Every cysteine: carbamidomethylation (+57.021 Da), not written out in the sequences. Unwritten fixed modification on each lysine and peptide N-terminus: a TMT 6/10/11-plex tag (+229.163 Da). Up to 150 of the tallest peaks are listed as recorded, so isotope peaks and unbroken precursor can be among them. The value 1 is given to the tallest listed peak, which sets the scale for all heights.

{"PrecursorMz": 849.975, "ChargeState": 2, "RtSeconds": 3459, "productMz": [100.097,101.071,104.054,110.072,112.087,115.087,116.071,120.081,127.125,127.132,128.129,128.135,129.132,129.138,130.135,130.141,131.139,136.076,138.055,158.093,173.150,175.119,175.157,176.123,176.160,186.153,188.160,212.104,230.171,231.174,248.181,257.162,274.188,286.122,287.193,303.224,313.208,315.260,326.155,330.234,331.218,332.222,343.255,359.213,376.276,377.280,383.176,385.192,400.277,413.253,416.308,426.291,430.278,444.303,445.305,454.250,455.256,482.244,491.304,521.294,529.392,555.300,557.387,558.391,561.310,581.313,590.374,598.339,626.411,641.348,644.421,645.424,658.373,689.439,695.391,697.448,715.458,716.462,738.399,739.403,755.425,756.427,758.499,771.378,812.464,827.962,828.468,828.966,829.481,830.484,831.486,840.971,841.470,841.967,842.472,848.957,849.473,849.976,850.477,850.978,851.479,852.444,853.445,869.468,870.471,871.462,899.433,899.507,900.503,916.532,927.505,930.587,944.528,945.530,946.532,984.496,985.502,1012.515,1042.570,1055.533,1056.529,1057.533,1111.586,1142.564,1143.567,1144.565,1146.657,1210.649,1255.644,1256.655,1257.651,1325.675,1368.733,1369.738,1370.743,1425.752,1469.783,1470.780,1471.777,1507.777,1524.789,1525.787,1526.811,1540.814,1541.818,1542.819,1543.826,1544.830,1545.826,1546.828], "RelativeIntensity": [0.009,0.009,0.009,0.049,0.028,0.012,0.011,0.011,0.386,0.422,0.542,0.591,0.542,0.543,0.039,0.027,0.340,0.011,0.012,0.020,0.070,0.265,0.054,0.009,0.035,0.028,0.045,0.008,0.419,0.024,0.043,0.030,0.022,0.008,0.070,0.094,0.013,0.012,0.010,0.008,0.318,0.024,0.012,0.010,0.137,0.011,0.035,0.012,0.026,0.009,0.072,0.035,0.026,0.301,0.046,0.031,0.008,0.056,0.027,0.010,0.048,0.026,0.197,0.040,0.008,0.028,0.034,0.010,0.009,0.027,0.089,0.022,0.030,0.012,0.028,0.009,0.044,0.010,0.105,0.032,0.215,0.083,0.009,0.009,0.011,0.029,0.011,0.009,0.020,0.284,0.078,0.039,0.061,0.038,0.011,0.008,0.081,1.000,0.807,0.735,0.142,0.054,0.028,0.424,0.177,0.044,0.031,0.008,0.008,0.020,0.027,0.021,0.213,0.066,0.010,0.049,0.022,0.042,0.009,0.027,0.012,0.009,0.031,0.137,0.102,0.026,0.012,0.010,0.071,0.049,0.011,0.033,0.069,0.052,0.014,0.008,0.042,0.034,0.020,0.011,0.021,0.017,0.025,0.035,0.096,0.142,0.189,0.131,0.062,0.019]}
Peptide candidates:
#1 TLISADNPPMGVVR: 0.99
Monoisotopic mass: 1697.9337 Da | Backbone bonds with an ion: 11 of 13 | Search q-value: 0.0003 | Organism: Oreochromis niloticus | Observed mass: 1697.935 Da
Identified fragments:
| m/z | ion |
|---|---|
| 849.976 | p++ |
| 850.477 | p++ M+1 |
| 850.978 | p++ M+2 |
| 128.135 | tag reporter |
| 129.138 | tag reporter |
| 128.129 | tag reporter |
| 129.132 | tag reporter |
| 869.468 | y8 |
| 127.132 | tag reporter |
| 230.171 | tag ion |
| 127.125 | tag reporter |
| 131.139 | tag reporter |
| 331.218 | b1 |
| 444.303 | b2 |
| 830.484 | b6 |
| 175.119 | y1 |
| 755.425 | y7 |
| 944.528 | b7 |
| 557.387 | b3 |
| 870.471 | y8 M+1 |
| 851.479 | p++ M+3 |
| 1142.564 | y11 |
| 738.399 | y7-NH3 |
| 1143.567 | y11 M+1 |
| 303.224 | a1 |
| 644.421 | b4 |
| 756.427 | y7 M+1 |
| 831.486 | b6 M+1 |
| 416.308 | a2 |
| 1255.644 | y12 |
| 1368.733 | y13 |
| 945.530 | b7 M+1 |
| 841.470 | p-NH3++ |
| 482.244 | internal-PPMGV |
| 852.444 | y8-NH3 |
| 1369.738 | y13 M+1 |
| 984.496 | y9 |
| 1256.655 | y12 M+1 |
| 529.392 | a3 |
| 445.305 | b2 M+1 |
| 715.458 | b5 |
| 558.391 | b3 M+1 |
| 130.135 | tag reporter |
| 840.971 | p-H2O++ |
| 841.967 | p-NH3++ M+1 |
| 426.291 | b2-H2O |
| 383.176 | internal-PPMG |
| 739.403 | y7-NH3 M+1 |
| 257.162 | y2-NH3 |
| 658.373 | y6 |
| 853.445 | y8-NH3 M+1 |
| 581.313 | internal-PPMGVV |
| 112.087 | imm R-NH3 |
| 927.505 | b7-NH3 |
| 130.141 | tag reporter |
| 641.348 | y6-NH3 |
| 1055.533 | y10 |
| 430.278 | y4 |
| 1144.565 | y11 M+2 |
| 332.222 | b1 M+1 |
| 231.174 | tag ion M+1 |
| 274.188 | y2 |
| 645.424 | b4 M+1 |
| 985.502 | y9 M+1 |
| 158.093 | y1-NH3 |
| 916.532 | a7 |
| 1370.743 | y13 M+2 |
| 1056.529 | y10 M+1 |
| 385.192 | internal-PMGV |
| 842.472 | p-NH3++ M+2 |
| 1257.651 | y12 M+2 |
| 326.155 | internal-PPM |
| 716.462 | b5 M+1 |
| 946.532 | b7 M+2 |
| 1057.533 | y10 M+2 |
| 697.448 | b5-H2O |
| 413.253 | y4-NH3 |
| 176.123 | y1 M+1 |
| 104.054 | imm M |
| 626.411 | b4-H2O |
| 286.122 | internal-PMG |
| 1425.752 | b12 |
| 212.104 | internal-NP |

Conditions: Material from Oreochromis niloticus niloticus was analysed. Sample details: fraction: 5. The protease here was trypsin. MS instrument: Q Exactive | fragmentation: HCD.